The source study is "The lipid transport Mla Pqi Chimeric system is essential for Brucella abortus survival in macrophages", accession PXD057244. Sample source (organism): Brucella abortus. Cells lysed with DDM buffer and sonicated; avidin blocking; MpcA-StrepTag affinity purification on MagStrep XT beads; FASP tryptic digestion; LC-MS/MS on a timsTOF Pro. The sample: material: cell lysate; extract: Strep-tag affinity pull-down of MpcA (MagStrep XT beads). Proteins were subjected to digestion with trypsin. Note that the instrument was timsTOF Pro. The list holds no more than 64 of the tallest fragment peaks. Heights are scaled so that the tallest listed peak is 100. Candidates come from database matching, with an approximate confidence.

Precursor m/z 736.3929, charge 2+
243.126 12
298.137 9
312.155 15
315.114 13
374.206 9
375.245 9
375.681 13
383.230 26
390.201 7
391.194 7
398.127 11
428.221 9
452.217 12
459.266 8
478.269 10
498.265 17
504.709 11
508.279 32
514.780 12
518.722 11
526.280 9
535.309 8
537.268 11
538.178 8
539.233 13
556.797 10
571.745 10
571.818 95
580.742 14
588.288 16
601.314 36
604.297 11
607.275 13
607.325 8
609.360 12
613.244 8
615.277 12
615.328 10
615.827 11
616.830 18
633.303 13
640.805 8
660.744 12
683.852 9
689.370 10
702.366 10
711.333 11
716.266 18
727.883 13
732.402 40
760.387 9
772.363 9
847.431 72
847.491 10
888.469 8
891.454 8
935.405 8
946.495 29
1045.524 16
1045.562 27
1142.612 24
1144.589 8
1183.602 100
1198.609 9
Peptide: ELSPVVDAQTGTVR, 0.99
Backbone bonds with an ion: 7 of 13
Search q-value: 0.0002
Protein match: HlyD family secretion protein (BruAb2_0317, Q579D4)
Residues: 250-263
Order taken from the database: E1-L2, A8-T12, V13-R14
Peak annotations:
312.155  b3-H2O
383.230  internal SPVV
508.279  b5-H2O
514.780  y10-NH3 2+
526.280  b5
571.818  y11 2+
615.328  y12 2+
615.827  y12 2+ isotope
727.883  parent-NH3 2+
732.402  y7
847.431  y8
946.495  y9
1045.562  y10
1142.612  y11
1198.609  b12